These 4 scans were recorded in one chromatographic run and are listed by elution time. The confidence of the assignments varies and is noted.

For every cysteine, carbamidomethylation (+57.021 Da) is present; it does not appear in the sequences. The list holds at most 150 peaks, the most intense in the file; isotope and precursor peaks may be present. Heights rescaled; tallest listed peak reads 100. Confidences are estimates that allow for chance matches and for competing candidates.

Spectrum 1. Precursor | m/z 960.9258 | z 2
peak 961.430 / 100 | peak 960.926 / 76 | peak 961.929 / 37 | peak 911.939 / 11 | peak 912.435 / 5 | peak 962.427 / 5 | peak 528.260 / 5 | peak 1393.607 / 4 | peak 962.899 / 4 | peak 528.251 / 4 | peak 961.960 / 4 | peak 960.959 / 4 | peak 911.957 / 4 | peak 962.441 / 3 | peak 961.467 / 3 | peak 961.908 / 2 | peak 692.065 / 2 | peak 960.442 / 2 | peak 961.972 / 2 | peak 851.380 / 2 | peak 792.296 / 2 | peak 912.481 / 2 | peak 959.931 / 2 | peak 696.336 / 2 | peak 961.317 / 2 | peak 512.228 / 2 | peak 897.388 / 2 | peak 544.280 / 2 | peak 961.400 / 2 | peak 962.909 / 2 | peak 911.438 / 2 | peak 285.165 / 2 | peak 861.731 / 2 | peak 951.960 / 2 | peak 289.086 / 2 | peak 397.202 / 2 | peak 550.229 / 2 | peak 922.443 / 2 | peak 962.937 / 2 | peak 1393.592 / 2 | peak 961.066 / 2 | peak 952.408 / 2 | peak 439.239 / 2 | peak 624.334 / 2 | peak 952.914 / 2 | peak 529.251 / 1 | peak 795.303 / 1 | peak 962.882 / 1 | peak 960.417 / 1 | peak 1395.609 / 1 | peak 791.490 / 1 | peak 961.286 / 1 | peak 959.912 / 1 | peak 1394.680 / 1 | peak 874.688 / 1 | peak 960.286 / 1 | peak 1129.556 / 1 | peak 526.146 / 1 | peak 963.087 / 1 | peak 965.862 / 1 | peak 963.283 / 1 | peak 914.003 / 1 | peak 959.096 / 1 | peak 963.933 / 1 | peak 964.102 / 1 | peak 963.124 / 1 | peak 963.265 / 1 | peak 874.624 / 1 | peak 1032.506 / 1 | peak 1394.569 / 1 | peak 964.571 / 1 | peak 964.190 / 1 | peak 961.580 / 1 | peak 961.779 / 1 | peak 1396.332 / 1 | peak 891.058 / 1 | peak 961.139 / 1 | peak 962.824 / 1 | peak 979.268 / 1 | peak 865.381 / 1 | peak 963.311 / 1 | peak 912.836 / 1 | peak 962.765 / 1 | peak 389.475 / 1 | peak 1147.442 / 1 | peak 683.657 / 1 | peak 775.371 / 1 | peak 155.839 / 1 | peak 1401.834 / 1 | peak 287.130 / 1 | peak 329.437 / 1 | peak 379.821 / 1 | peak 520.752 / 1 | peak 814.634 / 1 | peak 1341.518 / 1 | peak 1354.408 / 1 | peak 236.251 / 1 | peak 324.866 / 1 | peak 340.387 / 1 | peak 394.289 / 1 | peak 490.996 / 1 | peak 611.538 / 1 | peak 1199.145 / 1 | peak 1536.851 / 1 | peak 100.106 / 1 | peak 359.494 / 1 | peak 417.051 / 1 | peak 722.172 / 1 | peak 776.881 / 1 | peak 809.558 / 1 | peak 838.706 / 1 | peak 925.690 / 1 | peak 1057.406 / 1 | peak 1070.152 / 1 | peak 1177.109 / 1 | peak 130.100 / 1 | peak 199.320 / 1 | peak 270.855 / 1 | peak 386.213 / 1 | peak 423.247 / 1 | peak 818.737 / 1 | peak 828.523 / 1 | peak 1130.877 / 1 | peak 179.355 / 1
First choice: RQQDPS[+79.9663]PGSNLGGGDDLK [fairly high]
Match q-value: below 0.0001
Protein: Isoform 2 of Core-binding factor subunit beta (CBFB, Q13951-2)
Neutral mass: 1919.837 Da
Labelled peaks:
1032.506 y11
1129.556 y12
1393.592 y14
285.165 b2
528.251 b4
792.296 b6
1147.442 b10
911.939 precursor-H3PO4++
952.408 precursor-NH3++
960.926 precursor++
529.251 b4 M+1
912.435 precursor-H3PO4++ M+1
952.914 precursor-NH3++ M+1

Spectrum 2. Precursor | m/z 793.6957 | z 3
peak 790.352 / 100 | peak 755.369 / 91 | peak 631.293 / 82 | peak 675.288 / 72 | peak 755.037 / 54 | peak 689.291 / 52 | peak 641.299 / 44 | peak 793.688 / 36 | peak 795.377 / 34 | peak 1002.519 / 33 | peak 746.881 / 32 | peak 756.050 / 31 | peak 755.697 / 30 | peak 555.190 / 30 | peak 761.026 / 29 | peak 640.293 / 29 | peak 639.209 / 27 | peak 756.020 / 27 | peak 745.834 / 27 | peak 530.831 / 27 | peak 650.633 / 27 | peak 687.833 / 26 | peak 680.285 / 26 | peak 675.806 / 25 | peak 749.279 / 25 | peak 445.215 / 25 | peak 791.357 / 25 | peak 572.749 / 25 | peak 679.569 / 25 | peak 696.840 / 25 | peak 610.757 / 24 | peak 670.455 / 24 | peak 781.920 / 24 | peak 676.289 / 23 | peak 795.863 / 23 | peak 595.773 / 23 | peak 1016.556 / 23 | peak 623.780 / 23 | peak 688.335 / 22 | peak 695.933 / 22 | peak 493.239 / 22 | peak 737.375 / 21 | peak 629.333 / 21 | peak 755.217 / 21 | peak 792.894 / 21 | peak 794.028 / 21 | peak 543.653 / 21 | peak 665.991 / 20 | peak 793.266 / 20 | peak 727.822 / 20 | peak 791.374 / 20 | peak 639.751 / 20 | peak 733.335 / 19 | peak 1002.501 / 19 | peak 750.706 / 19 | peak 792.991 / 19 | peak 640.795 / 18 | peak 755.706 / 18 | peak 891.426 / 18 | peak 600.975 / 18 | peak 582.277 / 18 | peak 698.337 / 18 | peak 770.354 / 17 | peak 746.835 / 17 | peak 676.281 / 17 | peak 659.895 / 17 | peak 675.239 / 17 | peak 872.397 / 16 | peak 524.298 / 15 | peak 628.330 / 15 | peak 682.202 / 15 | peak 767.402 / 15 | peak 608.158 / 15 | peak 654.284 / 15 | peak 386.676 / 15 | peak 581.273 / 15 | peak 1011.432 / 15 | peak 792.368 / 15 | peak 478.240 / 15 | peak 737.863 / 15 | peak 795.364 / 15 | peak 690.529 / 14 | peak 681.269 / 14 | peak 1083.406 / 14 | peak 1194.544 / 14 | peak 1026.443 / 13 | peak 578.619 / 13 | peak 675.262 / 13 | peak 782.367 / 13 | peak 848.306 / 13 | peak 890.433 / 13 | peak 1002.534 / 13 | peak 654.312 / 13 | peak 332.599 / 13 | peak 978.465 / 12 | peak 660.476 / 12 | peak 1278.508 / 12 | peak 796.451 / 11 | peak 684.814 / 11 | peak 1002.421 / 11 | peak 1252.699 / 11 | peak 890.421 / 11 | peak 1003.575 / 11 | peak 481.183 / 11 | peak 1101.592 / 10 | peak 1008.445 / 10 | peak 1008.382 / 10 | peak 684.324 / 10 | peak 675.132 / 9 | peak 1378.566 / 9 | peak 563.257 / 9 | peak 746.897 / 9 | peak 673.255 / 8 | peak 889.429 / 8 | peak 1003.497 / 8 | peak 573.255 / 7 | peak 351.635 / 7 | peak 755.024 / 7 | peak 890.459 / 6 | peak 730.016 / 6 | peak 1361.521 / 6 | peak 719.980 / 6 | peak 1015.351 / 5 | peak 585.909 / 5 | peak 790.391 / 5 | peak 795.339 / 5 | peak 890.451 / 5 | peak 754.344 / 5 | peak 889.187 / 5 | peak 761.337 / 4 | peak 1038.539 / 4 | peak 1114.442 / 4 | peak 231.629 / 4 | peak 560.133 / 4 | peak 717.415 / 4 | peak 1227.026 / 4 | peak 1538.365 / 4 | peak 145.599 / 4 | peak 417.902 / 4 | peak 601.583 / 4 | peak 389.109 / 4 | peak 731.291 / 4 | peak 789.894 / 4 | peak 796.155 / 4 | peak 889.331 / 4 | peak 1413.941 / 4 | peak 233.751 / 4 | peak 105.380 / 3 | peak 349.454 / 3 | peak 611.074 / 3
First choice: NDHLTS[+79.9663]TTSSPGVIVPESSENK [very low]; or NDHLTSTTSS[+79.9663]PGVIVPESSENK [very low]; or NDHLTSTTS[+79.9663]SPGVIVPESSENK [very low]; or NDHLTST[+79.9663]TSSPGVIVPESSENK [very low]
The doubt is over which residue is modified.
Neutral mass: 2378.065 Da
Labelled peaks (top candidate):
790.352 y7
889.429 y8
445.215 y8++
1002.519 y9
1101.592 y10
628.330 y12++
581.273 b5
1278.508 b12
639.751 b12++
689.291 b13++
745.834 b14++
795.364 b15++
675.288 y6-H2O
676.281 y6-NH3
386.676 y7-H2O++
872.397 y8-NH3
493.239 y9-NH3++
563.257 b5-H2O
1026.443 b10-H3PO4
640.293 b13-H3PO4++
680.285 b13-H2O++
696.840 b14-H3PO4++
761.026 precursor-H3PO4+++
640.795 b13-H3PO4++ M+1
676.289 y6-H2O M+1
791.357 y7 M+1
795.863 b15++ M+1

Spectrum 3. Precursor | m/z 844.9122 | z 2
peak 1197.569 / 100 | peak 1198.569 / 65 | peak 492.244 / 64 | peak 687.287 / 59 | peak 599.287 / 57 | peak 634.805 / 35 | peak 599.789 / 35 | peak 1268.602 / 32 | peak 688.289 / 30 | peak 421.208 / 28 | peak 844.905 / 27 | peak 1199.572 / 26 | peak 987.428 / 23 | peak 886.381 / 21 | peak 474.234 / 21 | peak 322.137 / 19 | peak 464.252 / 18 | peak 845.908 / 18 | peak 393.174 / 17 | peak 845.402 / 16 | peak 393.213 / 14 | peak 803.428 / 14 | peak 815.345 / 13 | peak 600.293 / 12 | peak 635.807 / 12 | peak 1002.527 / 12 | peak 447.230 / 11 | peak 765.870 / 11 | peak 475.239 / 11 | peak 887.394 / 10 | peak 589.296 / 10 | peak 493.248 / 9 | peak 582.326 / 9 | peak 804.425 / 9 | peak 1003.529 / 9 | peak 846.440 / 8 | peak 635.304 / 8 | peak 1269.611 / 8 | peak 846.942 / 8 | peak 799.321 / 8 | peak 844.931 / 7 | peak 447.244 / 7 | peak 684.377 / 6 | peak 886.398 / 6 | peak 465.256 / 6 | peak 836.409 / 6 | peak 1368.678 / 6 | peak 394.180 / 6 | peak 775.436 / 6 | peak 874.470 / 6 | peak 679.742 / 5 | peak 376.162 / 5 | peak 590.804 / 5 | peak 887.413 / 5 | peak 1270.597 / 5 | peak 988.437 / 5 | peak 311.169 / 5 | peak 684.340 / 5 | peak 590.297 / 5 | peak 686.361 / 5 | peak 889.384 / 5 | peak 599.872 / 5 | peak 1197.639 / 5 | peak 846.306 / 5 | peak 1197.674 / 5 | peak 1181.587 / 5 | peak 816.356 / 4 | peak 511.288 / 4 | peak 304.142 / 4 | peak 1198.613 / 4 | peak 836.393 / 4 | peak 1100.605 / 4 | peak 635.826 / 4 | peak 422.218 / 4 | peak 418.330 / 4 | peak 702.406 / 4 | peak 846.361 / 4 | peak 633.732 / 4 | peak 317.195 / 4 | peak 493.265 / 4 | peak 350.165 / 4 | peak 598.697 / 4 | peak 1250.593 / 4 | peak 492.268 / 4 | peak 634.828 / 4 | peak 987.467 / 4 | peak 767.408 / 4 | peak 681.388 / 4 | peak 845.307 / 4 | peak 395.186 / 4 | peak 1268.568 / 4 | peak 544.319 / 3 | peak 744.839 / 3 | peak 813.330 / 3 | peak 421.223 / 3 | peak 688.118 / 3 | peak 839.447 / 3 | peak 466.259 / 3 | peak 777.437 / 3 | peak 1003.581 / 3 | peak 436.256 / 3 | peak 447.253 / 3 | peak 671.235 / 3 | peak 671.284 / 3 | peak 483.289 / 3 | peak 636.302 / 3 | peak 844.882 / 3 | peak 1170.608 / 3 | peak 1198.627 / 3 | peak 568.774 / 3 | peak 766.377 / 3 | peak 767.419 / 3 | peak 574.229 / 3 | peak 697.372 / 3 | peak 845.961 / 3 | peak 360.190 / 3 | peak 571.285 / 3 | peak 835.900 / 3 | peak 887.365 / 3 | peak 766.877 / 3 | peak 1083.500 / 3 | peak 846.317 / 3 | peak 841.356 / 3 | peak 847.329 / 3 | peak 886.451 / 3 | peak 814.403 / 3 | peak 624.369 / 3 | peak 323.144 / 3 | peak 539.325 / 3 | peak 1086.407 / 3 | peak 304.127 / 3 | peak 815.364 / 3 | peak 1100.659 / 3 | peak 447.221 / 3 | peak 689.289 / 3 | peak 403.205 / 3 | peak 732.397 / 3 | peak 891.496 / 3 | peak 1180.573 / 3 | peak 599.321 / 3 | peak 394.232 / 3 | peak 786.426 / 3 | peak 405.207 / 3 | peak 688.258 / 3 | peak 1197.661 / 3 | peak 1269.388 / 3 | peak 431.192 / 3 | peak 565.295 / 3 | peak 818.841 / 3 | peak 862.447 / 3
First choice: ASYVAPLTAQPATY[+79.9663]R [high]
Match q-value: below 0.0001
Protein: RNA-binding protein 14 (RBM14, Q96PK6)
Neutral mass: 1687.810 Da
Labelled peaks:
687.287 y5
815.345 y6
886.381 y7
987.428 y8
1197.569 y10
599.287 y10++
1268.602 y11
634.805 y11++
684.340 y12++
765.870 y13++
322.137 b3
421.208 b4
492.244 b5
589.296 b6
803.428 b8
874.470 b9
1002.527 b10
1170.608 b12
1250.593 y11-H2O
304.127 b3-H2O
474.234 b5-H2O
571.285 b6-H2O
684.377 b7-H2O
393.213 a4
464.252 a5
775.436 a8
835.900 precursor-H2O++
836.393 precursor-NH3++
844.905 precursor++
511.288 internal-PLTAQ
323.144 b3 M+1
465.256 a5 M+1
466.259 a5 M+2
475.239 b5-H2O M+1
493.248 b5 M+1
590.297 b6 M+1
599.789 y10++ M+1
600.293 y10++ M+2
635.304 y11++ M+1
635.807 y11++ M+2
688.289 y5 M+1
689.289 y5 M+2
766.377 y13++ M+1
766.877 y13++ M+2
804.425 b8 M+1
836.409 precursor-H2O++ M+1
845.402 precursor++ M+1
845.908 precursor++ M+2
988.437 y8 M+1
1003.529 b10 M+1
1269.611 y11 M+1

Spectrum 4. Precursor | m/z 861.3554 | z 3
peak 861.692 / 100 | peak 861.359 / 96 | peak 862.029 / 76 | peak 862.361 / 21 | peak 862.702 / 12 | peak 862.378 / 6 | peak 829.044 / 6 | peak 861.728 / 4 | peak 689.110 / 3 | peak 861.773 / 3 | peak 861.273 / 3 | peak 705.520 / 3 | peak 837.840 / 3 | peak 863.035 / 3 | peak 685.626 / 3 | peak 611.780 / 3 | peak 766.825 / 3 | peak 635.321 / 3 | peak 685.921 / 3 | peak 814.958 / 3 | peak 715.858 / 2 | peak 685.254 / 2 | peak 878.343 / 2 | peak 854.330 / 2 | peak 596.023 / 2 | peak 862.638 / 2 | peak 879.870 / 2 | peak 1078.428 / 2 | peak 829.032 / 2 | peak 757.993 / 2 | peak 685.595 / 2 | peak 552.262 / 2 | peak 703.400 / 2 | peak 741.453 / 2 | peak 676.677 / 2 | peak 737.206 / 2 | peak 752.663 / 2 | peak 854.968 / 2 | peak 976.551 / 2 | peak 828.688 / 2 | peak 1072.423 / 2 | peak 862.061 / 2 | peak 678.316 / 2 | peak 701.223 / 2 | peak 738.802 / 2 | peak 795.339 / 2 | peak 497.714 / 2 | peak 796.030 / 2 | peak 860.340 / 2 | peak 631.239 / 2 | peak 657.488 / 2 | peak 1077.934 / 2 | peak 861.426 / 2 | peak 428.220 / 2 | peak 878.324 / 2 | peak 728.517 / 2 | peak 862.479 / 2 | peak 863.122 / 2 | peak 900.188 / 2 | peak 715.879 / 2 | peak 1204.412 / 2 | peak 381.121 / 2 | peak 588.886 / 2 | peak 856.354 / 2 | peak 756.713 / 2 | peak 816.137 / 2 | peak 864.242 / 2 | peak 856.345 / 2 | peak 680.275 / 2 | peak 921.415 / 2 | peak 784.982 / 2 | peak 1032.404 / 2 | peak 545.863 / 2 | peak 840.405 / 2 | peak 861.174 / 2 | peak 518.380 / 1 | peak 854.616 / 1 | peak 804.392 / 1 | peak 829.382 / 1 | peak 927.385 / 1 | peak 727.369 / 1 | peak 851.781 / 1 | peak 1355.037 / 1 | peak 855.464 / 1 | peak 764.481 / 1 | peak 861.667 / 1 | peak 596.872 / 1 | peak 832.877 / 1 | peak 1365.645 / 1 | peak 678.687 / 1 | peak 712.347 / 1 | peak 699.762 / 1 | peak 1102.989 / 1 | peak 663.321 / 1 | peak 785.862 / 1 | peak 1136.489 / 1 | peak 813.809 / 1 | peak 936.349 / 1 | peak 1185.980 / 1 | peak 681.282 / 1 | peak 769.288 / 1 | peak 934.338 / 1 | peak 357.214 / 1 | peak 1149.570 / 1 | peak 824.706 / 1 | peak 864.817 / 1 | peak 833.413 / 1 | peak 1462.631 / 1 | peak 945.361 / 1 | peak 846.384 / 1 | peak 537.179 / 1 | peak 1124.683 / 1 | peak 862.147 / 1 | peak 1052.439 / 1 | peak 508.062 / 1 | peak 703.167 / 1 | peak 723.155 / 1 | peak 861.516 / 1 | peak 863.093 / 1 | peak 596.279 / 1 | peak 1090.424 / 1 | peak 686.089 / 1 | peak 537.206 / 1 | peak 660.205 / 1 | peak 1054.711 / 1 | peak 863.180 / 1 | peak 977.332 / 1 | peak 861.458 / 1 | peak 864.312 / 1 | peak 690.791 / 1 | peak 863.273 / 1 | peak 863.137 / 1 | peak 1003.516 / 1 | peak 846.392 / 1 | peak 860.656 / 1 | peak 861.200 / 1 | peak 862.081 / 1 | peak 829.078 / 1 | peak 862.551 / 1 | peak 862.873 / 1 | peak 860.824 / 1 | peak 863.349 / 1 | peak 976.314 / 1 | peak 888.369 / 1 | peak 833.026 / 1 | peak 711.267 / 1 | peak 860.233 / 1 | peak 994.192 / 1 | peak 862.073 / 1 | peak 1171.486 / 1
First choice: VNS[+79.9663]NGKES[+79.9663]PGSSEFFQEAVSHGK [medium]; or VNS[+79.9663]NGKESPGS[+79.9663]SEFFQEAVSHGK [very low]; or VNSNGKES[+79.9663]PGS[+79.9663]SEFFQEAVSHGK [very low]
The doubt is over which residue is modified.
Protein: Mesoderm induction early response protein 1 (MIER1, Q8N108)
Neutral mass: 2581.044 Da
Labelled peaks (top candidate):
428.220 y4
727.369 y7
1149.570 y10
1365.645 y12
381.121 b3
680.275 b6
976.314 b8
537.179 b9++
864.312 b15++
1077.934 b19++
878.343 b8-H3PO4
1032.404 b10-H3PO4
828.688 precursor-H3PO4+++
861.359 precursor+++
681.282 b6 M+1
864.817 b15++ M+1
1078.428 b19++ M+1

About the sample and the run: The biological source of the sample is Homo sapiens. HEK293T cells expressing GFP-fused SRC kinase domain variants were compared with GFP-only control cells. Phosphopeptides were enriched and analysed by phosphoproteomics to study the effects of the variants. The sample: strain: HEK293T; material: cell lysate; extract: TiO2 phosphopeptide enrichment. Protein digestion was performed with trypsin.